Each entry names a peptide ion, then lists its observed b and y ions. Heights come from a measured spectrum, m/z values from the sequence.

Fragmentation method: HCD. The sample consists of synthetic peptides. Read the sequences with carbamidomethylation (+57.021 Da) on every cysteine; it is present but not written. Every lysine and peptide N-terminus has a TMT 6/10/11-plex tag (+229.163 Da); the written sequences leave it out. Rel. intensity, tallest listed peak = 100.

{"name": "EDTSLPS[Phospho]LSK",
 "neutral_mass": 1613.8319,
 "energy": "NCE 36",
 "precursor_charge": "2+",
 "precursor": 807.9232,
 "mz": [359.213,376.276,463.308,474.240,575.287,576.392,662.319,775.404,872.456,1141.607],
 "RelativeIntensity": [40,55,35,100,43,19,99,48,2,2],
 "annotation": ["b1","y1","y2","b2","b3","y3","b4","b5","b6","y8"]}

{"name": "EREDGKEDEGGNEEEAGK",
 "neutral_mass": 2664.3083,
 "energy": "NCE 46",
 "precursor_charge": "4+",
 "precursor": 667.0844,
 "mz": [217.152,252.671,258.161,322.682,359.213,376.276,380.195,391.892,433.297,434.907,473.249,504.334,515.314,516.263,535.270,554.277,560.278,587.335,592.292,633.377,635.306,644.357,651.856,678.320,709.370,759.383,762.419,773.891,802.402,816.405,830.913,887.934,891.462,952.455,1016.977,1145.527],
 "RelativeIntensity": [1,1,5,5,7,24,41,1,100,6,51,72,4,5,3,4,2,2,17,33,8,4,6,3,29,25,12,4,4,6,9,15,2,5,2,2],
 "annotation": ["y2^2","y3^2","b2^2","b3^2","b1","y1","b4^2","b6^3","y2","b7^3","b8^3","y3","b2","b9^3","b10^3","b11^3","y9^2","b6^2","b12^3","y4","b13^3","b3","b7^2","b14^3","b8^2","b4","y5","b9^2","b10^2","b5","b11^2","b12^2","y6","b13^2","b14^2","b17^2"]}

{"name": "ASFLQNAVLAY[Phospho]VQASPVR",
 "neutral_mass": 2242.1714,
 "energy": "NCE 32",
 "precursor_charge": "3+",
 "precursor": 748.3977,
 "mz": [175.119,329.188,371.240,458.272,529.309,535.308,592.297,648.392,657.368,734.371,756.436,776.450,890.493,961.530,999.466,1060.599,1070.503,1173.683,1183.587,1282.656,1353.693],
 "RelativeIntensity": [24,7,34,59,34,48,17,69,34,19,36,55,22,59,50,53,65,16,100,29,7],
 "annotation": ["y1","y6^2","y3","y4","y5","b3","y10^2","b4","y6","y13^2","y7","b5","b6","b7","y8","b8","y9","b9","y10","y11","y12"]}

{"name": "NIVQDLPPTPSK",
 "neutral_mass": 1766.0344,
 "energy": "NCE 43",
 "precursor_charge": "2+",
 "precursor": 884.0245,
 "mz": [344.213,376.276,428.260,457.297,463.308,556.366,560.361,661.408,684.424,758.461,799.451,855.514,912.535,968.598],
 "RelativeIntensity": [100,30,3,67,9,32,71,9,13,17,65,29,5,1],
 "annotation": ["b1","y1","y6^2","b2","y2","b3","y3","y4","b4","y5","b5","y6","b6","y7"]}

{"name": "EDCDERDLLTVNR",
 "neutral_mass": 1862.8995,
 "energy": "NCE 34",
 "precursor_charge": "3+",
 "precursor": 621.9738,
 "mz": [175.119,289.162,359.213,388.230,474.240,489.278,493.791,517.724,558.312,575.238,602.362,631.780,634.270,688.322,695.841,715.446,738.846,749.297,753.354,788.380,830.473,845.401,878.340],
 "RelativeIntensity": [13,2,3,2,11,8,11,3,100,8,5,2,2,3,7,4,4,27,1,2,3,3,1],
 "annotation": ["y1","y2","b1","y3","b2","y4","y8^2","b6^2","y9^2","b7^2","y5","b8^2","b3","b9^2","y11^2","y6","b10^2","b4","y12^2","b11^2","y7","b12^2","b5"]}

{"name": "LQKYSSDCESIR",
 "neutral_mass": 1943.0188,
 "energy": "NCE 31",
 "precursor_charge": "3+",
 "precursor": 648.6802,
 "mz": [175.119,288.203,343.254,375.235,414.789,471.313,496.321,504.278,539.837,583.353,640.866,664.308,720.881,737.364,779.335,785.403,801.393,828.919,866.367,885.461,953.399,1116.463],
 "RelativeIntensity": [47,5,17,28,17,6,19,2,16,8,100,52,13,11,3,46,28,50,7,25,11,8],
 "annotation": ["y1","y2","b1","y3","b3^2","b2","b4^2","y4","b5^2","b6^2","b7^2","y5","b8^2","y10^2","y6","b9^2","y11^2","b10^2","y7","b11^2","y8","y9"]}

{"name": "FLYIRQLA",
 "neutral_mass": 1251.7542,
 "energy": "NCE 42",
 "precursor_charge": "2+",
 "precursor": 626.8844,
 "mz": [203.139,331.198,377.239,461.789,487.299,490.323,525.819,582.361,600.383,653.386,763.446,766.470,876.530,922.571],
 "RelativeIntensity": [9,2,55,34,10,85,7,3,10,100,16,27,22,4],
 "annotation": ["y2","y3","b1","b5^2","y4","b2","b6^2","b7^2","y5","b3","y6","b4","y7","b5"]}

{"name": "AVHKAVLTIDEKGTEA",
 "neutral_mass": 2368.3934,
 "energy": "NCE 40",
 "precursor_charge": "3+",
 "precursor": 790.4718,
 "mz": [301.207,400.276,447.800,483.318,532.853,537.335,589.395,639.919,696.461,734.425,753.974,818.495,863.467,894.593,965.630,978.494,985.570,1064.698,1091.578,1192.626,1305.710,1404.778],
 "RelativeIntensity": [77,59,73,100,55,30,40,13,8,28,33,7,38,9,15,19,9,10,9,19,19,13],
 "annotation": ["b1","b2","b4^2","b5^2","b6^2","b3","b7^2","b8^2","b9^2","y5","b10^2","b11^2","y6","b4","b5","y7","y14^2","b6","y8","y9","y10","y11"]}

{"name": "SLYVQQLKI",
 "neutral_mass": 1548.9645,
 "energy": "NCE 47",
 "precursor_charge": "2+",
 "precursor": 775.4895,
 "mz": [317.202,430.286,489.360,593.350,602.444,692.418,730.502,820.477,858.561,948.535,957.629,1061.619],
 "RelativeIntensity": [100,79,25,74,10,24,5,14,4,6,1,1],
 "annotation": ["b1","b2","y2","b3","y3","b4","y4","b5","y5","b6","y6","b7"]}

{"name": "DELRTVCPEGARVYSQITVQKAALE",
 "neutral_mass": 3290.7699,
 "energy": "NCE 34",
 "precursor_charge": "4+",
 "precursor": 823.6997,
 "mz": [148.060,261.145,345.197,372.216,422.740,474.240,538.614,552.289,587.324,665.337,693.848,697.688,729.366,730.409,735.383,760.477,769.065,844.774,888.535,940.186,982.062,1095.110,1266.658,1275.183],
 "RelativeIntensity": [38,38,100,25,12,62,12,38,12,50,12,38,12,12,12,62,50,38,50,38,25,25,25,25],
 "annotation": ["y1","y2","b1","b4^2","b5^2","b2","b12^3","b7^2","b3","b9^2","b10^2","b16^3","b11^2","y18^3","b17^3","y5","b18^3","b20^3","y6","y23^3","y16^2","y18^2","b20^2","y21^2"]}

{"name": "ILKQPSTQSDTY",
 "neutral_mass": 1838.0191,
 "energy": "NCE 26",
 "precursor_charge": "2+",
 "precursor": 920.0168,
 "mz": [283.129,343.254,456.338,563.373,613.246,613.897,677.927,721.443,778.956,813.596,829.480,898.379,941.655,1026.438,1125.740,1226.787,1354.846,1383.695,1496.779,1556.905],
 "RelativeIntensity": [2,9,6,7,2,8,22,16,100,13,45,18,30,4,4,4,2,7,12,1],
 "annotation": ["y2","b1","b2","b6^2","y5","b7^2","b8^2","b9^2","b10^2","b3","b11^2","y8","b4","y9","b6","b7","b8","y10","y11","b10"]}

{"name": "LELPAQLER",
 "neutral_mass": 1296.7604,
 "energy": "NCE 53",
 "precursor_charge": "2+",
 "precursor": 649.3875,
 "mz": [175.119,304.162,343.254,417.246,472.297,545.304,585.381,616.341,682.434,713.394,753.471,826.478],
 "RelativeIntensity": [56,6,43,4,100,2,44,2,7,5,5,2],
 "annotation": ["y1","y2","b1","y3","b2","y4","b3","y5","b4","y6","b5","y7"]}

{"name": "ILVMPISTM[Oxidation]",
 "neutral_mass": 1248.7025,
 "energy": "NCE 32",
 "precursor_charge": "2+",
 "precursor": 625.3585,
 "mz": [166.053,267.101,343.254,456.338,555.407,686.447,783.500,896.584,983.616,1084.664],
 "RelativeIntensity": [31,100,4,7,20,54,3,16,52,7],
 "annotation": ["y1","y2","b1","b2","b3","b4","b5","b6","b7","b8"]}